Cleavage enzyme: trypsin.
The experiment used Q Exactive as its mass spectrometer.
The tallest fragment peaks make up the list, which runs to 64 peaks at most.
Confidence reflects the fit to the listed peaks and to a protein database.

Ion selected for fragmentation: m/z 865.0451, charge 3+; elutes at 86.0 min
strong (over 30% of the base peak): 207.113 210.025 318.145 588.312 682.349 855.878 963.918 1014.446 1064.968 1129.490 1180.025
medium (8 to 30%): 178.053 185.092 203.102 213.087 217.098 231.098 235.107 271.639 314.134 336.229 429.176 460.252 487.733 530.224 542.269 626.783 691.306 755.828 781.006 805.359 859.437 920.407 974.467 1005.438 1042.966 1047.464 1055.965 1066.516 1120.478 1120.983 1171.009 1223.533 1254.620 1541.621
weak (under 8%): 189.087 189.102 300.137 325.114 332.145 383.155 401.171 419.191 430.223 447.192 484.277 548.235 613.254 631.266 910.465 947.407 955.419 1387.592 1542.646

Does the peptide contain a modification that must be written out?
No reportable modification.

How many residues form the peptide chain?
22 residues in total.

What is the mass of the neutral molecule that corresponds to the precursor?
2592.113 Da, found by subtracting 1.00728 from the m/z and multiplying the difference by 3.

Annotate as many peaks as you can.
460.252,y4
588.312,y5 +Q
859.437,y7 +RD
430.223,y7(2+)
974.467,y8 +D
487.733,y8(2+)
626.783,y10(2+) +YD
691.306,y11(2+) +E
755.828,y12(2+) +E
805.359,y13(2+) +V
855.878,y14(2+) +T
920.407,y15(2+) +E
963.918,y16(2+) +S
1014.446,y17(2+) +T
1064.968,y18(2+) +T
1129.490,y19(2+) +E
1180.025,y20(2+) +T
1223.533,y21(2+) +S
235.107,b2 +FS
955.419,y16-17(2+)
1005.438,y17-18(2+)
1055.965,y18-18(2+)
1120.478,y19-18(2+)
1120.983,y19-17(2+)
1171.009,y20-18(2+)
217.098,b2-18
318.145,b3-18
447.192,b4-18
548.235,b5-18
207.113,a2
185.092,internal-TT-18
189.087,internal-ST
203.102,internal-TT
213.087,internal-TE-18
231.098,internal-TE
314.134,internal-TET-18
332.145,internal-TET

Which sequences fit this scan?
FSTETTSETVEEYDDRDQPTSR 0.99

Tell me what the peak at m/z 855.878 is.
m/z 855.878 is y14(2+): the last 14 residues (TVEEYDDRDQPTSR), charge 2+.

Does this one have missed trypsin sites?
No cut occurred after R16, so the count is 1.

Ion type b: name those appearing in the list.
b2.

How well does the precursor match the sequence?
The deviation from the calculated m/z of 865.0439 is +1.4 ppm.